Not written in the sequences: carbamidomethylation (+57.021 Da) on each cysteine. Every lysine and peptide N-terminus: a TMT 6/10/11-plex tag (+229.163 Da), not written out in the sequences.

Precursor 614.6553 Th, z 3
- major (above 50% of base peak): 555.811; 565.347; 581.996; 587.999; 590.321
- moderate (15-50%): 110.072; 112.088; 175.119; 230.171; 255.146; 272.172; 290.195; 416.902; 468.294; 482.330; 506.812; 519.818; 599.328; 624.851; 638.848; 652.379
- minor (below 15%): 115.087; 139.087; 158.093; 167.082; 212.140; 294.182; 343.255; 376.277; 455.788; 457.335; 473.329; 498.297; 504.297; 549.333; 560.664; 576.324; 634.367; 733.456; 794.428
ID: LRPPGSTGDS[+79.9663]PPVPR
P(correct): 98%
Modified residues: phosphorylation on S10
Formula: C74[13C]4H130N22[15N]O26P
Monoisotopic mass: 1840.9400 Da
Precursor error: +2.2 ppm
Source protein: Inositol polyphosphate multikinase (Ipmk, Q7TT16)
Peaks accounted for:
112.09  Imm-R-NH3
158.09  y1-NH3
175.12  y1
230.17  cleaved tag
255.15  y2-NH3
272.17  y2
290.20  b3-NH3++
294.18  int. PPV
343.26  b1
468.29  y4
482.33  b2-NH3
498.30  b8++
555.81  b9++
565.35  y5
582.00  prec-H3PO4+++
590.32  b10-H3PO4++
634.37  y6-H3PO4
638.85  b11-H3PO4++
733.46  b5-NH3

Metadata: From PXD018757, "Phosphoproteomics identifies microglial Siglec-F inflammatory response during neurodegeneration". Taxon: Mus musculus. Sample conditions: method: TMT labelled, phosphopeptide enrichment, LC-MS/MS. The peptides result from digestion with trypsin. Fragmentation type: HCD.